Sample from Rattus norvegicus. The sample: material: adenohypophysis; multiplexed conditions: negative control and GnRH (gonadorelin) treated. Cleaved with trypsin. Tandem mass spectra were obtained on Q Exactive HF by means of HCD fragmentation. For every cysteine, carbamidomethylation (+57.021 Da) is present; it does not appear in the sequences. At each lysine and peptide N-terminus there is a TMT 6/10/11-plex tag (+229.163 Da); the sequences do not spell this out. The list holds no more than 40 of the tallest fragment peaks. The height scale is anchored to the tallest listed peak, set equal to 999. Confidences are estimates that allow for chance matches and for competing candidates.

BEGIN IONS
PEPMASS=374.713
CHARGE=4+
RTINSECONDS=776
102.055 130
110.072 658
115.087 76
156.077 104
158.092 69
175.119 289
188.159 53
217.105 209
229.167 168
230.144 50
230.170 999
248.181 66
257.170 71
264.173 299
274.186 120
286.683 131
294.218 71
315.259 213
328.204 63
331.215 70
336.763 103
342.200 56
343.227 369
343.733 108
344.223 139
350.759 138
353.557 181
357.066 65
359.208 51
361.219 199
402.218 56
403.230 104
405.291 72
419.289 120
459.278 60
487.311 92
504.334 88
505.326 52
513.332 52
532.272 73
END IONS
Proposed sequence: THTGDELHK [0.45]
Assigned peaks: 102.055 = E immonium; 110.072 = H immonium; 230.170 = tag ion; 257.170 = y2++; 331.215 = b1; 513.332 = y2